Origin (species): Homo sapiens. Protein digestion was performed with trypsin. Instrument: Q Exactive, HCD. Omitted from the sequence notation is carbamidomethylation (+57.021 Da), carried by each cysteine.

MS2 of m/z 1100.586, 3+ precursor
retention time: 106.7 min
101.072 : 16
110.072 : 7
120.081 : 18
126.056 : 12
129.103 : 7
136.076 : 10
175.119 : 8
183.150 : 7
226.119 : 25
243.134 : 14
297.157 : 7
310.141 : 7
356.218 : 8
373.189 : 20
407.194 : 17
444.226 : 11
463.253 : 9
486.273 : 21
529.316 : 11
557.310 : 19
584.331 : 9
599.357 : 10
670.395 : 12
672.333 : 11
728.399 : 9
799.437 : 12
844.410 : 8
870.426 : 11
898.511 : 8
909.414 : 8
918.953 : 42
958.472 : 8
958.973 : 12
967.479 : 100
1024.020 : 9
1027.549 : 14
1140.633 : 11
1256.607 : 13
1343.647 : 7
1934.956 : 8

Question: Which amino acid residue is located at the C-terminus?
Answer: Lysine, i.e. K.

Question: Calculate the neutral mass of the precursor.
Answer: Mass (neutral) 3298.736 Da, computed as (m/z − 1.00728) × 3.

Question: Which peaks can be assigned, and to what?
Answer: 463.253: y4, 909.414: y8, 1256.607: y11 +PLH, 1343.647: y12 +S, 870.426: y16^2, 918.953: y17^2 +P, 967.479: y18^2 +P, 1024.020: y19^2 +L, 297.157: b3 +APQ, 444.226: b4 +F, 557.310: b5 +L, 670.395: b6 +I, 799.437: b7 +E, 898.511: b8 +V, 1027.549: b9 +E, 1140.633: b10 +L, 129.103: y1-18, 958.472: y18-18^2, 958.973: y18-17^2, 529.316: a5, 226.119: int(PQ), 243.134: int(IE), 310.141: int(PPD), 356.218: int(LIE), 373.189: int(PQF), 407.194: int(PPPD), 486.273: int(PQFL), 599.357: int(PQFLI), 728.399: int(PQFLIE), 101.072: immonium Q, 110.072: immonium H, 120.081: immonium F

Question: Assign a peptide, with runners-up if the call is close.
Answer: APQFLIEVELLLPPPDLASPLHCGTQSQTK [0.99]

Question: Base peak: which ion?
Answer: The peak at m/z 967.479 is y18^2: the last 18 residues (PPPDLASPLHCGTQSQTK), charge 2+.

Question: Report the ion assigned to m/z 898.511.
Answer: What appears at m/z 898.511 is b8, namely the first 8 residues (APQFLIEV), charge 1+.